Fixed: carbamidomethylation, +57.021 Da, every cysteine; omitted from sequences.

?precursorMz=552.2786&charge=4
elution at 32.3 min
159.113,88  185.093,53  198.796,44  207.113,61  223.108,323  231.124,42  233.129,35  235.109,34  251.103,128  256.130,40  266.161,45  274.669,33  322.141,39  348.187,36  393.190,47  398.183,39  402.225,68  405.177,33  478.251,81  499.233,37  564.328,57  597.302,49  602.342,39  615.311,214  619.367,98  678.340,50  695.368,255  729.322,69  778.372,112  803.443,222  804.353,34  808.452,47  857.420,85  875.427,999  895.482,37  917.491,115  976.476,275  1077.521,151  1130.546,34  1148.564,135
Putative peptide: KHVQMAISYATTPYHTTEK - 0.99
Modifications: none; Chemical formula: C98H152N26O30S; Intensity explained: 76%; Cleavage: one end was not made by the enzyme; Residues the ladder does not order: K1-H2, V3-Q4, M5-A6, T16-K19
What each peak is: 207.113 YA-CO internal | 223.108 SY-CO internal | 235.109 YA internal | 251.103 SY internal | 266.161 b2 | 322.141 SYA internal | 348.187 b6(2+) | 398.183 PYH internal | 478.251 y4 | 499.233 TPYH internal | 597.302 y5-H2O | 615.311 y5 | 678.340 b6-NH3 | 695.368 b6 | 729.322 PYHTTE internal | 778.372 y6 | 808.452 b7 | 857.420 y15(2+) | 875.427 y7 | 895.482 b8 | 976.476 y8 | 1077.521 y9 | 1130.546 y10-H2O | 1148.564 y10

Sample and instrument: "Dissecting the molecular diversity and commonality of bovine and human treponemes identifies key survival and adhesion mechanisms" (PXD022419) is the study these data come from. Experimental condition: organism: Treponema phagedenis; material: cell pellet. The protein sample was treated with trypsin for digestion. The instrument was Q Exactive.